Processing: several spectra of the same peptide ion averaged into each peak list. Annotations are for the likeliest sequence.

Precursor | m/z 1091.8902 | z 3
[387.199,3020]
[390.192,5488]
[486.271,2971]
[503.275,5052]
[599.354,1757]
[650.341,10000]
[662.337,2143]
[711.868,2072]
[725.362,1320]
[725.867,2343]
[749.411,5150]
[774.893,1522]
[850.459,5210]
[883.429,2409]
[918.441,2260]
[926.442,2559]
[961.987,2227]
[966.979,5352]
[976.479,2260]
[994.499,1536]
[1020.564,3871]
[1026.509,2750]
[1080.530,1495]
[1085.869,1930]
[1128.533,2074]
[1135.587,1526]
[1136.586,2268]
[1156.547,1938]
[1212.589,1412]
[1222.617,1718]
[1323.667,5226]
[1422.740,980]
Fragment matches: b4 387.199, y3 390.192, b5 486.271, y4 503.275, b6 599.354, y5 650.341, y12^2+ 662.337, y13^2+ 711.868, b14^2+ 725.362, y6 749.411, b15^2+ 774.893, y7 850.459, b18^2+ 926.442, b19-18^2+ 966.979, b9-18 976.479, b9 994.499, y9 1020.564, b20^2+ 1026.509, prec-18^3+ 1085.869, y10 1135.587, b24^2+ 1212.589, y11 1222.617, y12 1323.667, y13 1422.740
Rank 1: MAAIVLEEHPGTTVVTDSVTSDGLTVFIENK
Chance of being right: 99%
Modified residues: none | Molecular formula: C143H233N35O50S | Bond coverage: 16 of 30

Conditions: The biological source of the sample is Zea mays. The method of fragmentation was CID.